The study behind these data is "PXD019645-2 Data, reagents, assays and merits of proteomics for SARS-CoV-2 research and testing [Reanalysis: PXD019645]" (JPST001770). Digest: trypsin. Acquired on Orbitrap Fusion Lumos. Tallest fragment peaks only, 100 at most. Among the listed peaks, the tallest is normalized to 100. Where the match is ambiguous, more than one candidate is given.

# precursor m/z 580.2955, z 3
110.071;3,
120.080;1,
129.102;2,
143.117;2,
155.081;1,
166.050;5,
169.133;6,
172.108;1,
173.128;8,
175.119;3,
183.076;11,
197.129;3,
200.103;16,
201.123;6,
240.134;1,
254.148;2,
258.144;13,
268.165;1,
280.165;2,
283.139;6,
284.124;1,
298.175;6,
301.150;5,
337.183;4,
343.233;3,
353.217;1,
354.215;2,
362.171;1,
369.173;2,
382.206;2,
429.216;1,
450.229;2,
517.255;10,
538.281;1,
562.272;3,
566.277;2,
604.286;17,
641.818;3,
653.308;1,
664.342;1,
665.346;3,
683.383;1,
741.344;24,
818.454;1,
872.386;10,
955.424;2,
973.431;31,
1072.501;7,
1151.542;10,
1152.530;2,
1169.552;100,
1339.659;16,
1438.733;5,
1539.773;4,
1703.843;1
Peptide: AQTVGLPVTMHSPNMR
Estimated confidence: 0.99
Next best: n/a
Modifications: none
Elemental formula: C73H123N23O22S2
Monoisotopic mass: 1737.8654 Da
Precursor mass error: -0.4 ppm
Share of listed intensity explained: 90%
Bonds covered: 12 of 15
Neutral mass: 1737.865 Da
Order not shown by the fragments: A1-Q2, P13-M15
Assignments:
y10: 1169.552
y8: 973.431
y6: 741.344
y5: 604.286
b2: 200.103
y12: 1339.659
internal TVG: 258.144
b2-17: 183.076
y4: 517.255
y7: 872.386
y10-18: 1151.542
internal TV-28: 173.128
y9: 1072.501
b3-18: 283.139
internal PV-28: 169.133
internal PVT: 298.175
internal TV: 201.123
y13: 1438.733
b3: 301.150
y14: 1539.773
internal PV: 197.129
immonium H: 110.071
y11^2+: 641.818
y1: 175.119
internal PVTMH: 566.277
internal PVT-18: 280.165
b4-18: 382.206
y8-18: 955.424
y10-17: 1152.530
internal PVTMHS: 653.308
internal TVG-18: 240.134
b3-17: 284.124
a2: 172.108
y6-18^2+: 362.171
internal PVTM: 429.216
internal GLP: 268.165